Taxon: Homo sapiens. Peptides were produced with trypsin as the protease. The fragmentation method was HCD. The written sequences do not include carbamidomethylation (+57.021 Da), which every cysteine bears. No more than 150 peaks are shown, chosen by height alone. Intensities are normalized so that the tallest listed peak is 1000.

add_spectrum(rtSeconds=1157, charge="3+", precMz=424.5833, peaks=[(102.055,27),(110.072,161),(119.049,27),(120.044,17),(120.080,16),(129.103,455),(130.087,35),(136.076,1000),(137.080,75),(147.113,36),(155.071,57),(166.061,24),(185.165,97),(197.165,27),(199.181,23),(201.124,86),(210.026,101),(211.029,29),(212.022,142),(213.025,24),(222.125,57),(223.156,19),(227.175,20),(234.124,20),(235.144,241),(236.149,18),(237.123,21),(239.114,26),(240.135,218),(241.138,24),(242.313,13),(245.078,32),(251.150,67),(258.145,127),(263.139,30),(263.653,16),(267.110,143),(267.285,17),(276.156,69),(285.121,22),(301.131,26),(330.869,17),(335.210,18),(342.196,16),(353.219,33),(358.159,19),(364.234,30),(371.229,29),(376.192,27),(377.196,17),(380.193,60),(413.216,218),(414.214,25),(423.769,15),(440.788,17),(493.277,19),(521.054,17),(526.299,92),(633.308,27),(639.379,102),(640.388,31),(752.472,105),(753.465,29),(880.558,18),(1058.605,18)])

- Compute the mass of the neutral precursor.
  That works out to 1270.728 Da: (m/z − 1.00728) × 3.

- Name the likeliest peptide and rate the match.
  1. YVEKIIIHEK (confident, 99%)

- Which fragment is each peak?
  102.055: immonium E | 110.072: immonium H | 129.103: y1-H2O | 130.087: y1-NH3 | 136.076: immonium Y | 137.080: immonium Y M+1 | 147.113: y1 | 199.181: int II-CO | 223.156: int IH-CO | 227.175: int II | 235.144: a2 | 236.149: a2 M+1 | 239.114: int HE-CO | 251.150: int IH | 258.145: y2-H2O | 263.139: b2 | 263.653: y4++ | 267.110: int HE | 276.156: y2 | 353.219: int EKI-H2O | 364.234: int IIH | 371.229: int EKI | 380.193: int IHE | 413.216: y3 | 440.788: y7++ | 493.277: int IIHE | 526.299: y4 | 639.379: y5 | 640.388: y5 M+1 | 752.472: y6 | 880.558: y7

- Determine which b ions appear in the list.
  b2.

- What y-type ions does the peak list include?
  y1, y2, y3, y4, y5, y6 and y7.

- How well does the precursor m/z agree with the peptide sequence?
  By calculation the m/z is 424.5835, which means an error of -0.4 ppm.